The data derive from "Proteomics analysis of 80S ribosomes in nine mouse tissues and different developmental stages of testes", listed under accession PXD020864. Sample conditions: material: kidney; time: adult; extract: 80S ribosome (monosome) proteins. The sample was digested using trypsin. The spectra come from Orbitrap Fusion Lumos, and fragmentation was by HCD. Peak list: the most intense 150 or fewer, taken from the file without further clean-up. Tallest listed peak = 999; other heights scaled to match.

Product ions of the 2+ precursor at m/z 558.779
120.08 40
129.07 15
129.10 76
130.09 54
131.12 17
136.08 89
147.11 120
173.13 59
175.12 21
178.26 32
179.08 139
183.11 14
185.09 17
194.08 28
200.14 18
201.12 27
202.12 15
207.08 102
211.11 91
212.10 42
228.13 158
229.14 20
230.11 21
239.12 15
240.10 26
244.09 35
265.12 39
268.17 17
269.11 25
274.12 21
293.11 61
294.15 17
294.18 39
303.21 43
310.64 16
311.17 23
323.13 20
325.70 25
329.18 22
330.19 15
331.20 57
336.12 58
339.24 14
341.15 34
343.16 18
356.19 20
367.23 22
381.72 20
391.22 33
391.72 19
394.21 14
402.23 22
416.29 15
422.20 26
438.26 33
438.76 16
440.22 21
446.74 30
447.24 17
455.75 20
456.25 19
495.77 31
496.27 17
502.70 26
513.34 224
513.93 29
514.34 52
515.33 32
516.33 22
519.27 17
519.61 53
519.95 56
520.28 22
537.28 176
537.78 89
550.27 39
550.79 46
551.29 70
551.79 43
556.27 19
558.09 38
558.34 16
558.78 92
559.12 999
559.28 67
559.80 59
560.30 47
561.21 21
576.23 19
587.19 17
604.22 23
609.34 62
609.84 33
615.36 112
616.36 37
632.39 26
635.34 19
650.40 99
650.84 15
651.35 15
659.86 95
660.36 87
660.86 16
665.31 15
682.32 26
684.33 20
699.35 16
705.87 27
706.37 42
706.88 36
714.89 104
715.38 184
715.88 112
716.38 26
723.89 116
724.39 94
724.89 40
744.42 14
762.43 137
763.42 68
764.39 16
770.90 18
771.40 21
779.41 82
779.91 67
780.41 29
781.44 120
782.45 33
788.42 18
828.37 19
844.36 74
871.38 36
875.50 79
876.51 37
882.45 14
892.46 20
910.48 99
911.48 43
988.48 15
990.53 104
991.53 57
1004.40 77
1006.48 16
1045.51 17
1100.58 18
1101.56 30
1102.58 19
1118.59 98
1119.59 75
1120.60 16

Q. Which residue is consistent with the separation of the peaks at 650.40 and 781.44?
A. For a gap of 131.04, the match is methionine (M), with residue mass 131.04.

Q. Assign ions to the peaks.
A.
147.11,y1 +K
303.21,y3 +GV
416.29,y4 +L
513.34,y5 +P
650.40,y6 +H
325.70,y6++
781.44,y7 +M
391.22,y7++
910.48,y8 +E
455.75,y8++
207.08,b1 +[Carbamyl]-Y
336.12,b2 +E
604.22,b4 +MH
871.38,b7 +PLG
129.10,y1-H2O
130.09,y1-NH3
892.46,y8-H2O
446.74,y8-H2O++
447.24,y8-NH3++
179.08,a1
576.23,a4
550.27,prec-NH3++
558.78,prec++
268.17,internal-PLG
367.23,internal-PLGV
136.08,imm Y
391.72,y7++ 13C
456.25,y8++ 13C
514.34,y5 13C
559.28,prec++ 13C
782.45,y7 13C

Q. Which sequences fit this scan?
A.
* [Carbamyl]-YEMHPLGVK (0.85)

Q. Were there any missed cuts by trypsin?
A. No, none.

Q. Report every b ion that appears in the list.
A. b1, b2, b4 and b7.